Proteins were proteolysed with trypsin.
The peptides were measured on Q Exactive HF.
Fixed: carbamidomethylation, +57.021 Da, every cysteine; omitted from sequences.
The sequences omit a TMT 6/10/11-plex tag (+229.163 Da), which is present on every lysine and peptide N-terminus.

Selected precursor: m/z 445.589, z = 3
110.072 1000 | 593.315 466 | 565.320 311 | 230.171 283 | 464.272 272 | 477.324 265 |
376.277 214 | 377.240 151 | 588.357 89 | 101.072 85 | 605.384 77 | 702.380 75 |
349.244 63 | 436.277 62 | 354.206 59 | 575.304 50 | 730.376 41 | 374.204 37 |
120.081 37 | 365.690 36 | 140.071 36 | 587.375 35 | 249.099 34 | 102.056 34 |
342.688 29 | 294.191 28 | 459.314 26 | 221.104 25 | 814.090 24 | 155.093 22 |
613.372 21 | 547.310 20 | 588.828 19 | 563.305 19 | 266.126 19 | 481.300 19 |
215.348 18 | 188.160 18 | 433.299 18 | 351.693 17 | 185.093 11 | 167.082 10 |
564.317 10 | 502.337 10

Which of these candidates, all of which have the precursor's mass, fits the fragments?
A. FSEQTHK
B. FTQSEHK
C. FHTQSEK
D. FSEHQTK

Candidate D. Totals of matched b and y ions: 4 for A, 2 for B, 2 for C and 8 for D.

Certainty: 0.99
Marked peaks:
110.072: imm. H
593.315: b3
565.320: a3
230.171: tag ion
464.272: b2
477.324: y2
376.277: y1
377.240: b1
588.357: y3-NH3
101.072: imm. Q
605.384: y3
702.380: a4
349.244: a1
436.277: a2
575.304: b3-H2O
730.376: b4
120.081: imm. F
365.690: b4(2+)
587.375: y3-H2O
102.056: imm. E
294.191: y3-H2O(2+)
459.314: y2-H2O
266.126: int(HQ)